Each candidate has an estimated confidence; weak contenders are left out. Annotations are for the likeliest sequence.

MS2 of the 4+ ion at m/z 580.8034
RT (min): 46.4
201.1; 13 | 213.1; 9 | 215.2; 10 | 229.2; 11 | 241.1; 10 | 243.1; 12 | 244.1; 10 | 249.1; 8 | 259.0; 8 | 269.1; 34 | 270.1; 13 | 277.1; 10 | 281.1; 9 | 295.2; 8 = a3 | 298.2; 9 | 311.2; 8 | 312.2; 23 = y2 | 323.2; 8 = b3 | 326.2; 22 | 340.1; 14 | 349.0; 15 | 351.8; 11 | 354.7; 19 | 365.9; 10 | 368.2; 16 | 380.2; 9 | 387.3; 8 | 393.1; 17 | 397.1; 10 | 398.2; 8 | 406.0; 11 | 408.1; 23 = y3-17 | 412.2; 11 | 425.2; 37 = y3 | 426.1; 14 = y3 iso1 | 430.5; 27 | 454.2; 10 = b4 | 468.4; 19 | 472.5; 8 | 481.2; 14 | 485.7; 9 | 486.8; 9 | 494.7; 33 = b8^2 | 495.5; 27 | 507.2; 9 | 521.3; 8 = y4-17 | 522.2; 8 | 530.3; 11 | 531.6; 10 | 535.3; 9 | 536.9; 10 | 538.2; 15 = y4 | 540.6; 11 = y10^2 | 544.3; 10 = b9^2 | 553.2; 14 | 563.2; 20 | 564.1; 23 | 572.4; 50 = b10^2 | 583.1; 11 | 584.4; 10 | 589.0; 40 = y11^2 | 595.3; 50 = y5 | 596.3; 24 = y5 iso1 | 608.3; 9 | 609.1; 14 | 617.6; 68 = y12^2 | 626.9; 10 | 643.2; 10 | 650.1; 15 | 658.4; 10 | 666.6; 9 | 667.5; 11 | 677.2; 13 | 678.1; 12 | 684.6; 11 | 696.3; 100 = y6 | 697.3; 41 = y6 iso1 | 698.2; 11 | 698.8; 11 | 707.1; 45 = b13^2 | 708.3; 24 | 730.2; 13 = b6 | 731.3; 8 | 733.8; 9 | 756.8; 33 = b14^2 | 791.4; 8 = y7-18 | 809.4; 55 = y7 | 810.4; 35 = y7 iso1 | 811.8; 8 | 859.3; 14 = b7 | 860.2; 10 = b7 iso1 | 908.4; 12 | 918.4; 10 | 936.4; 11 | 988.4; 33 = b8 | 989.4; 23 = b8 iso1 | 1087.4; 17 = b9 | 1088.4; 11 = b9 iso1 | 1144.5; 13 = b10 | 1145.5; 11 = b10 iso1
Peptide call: KGHMEFEEVGPGNVLTGLIHR [99%]
Elemental formula: C102H162N30O30S
Monoisotopic mass: 2319.1794 Da
Mass error: +2.2 ppm
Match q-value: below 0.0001
Source protein: Polyketide biosynthesis malonyl CoA-acyl carrier protein transacylase PksC (pksC, O34825)
Residues: 258-278
Organism: Bacillus subtilis
Stretches of unproven order: K1-H3, E5-F6, G12-N13, H20-R21

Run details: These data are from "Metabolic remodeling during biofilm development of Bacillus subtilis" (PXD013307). The sample derives from Bacillus subtilis subsp. subtilis NCIB 3610 = ATCC 6051 = DSM 10. The sample: strain: NCIB 3610; material: pellicle biofilm cells; time: 28 h. The digestion used trypsin. Fragmentation was done with HCD. Fragments were measured at unit resolution, so match them within 0.5 m/z.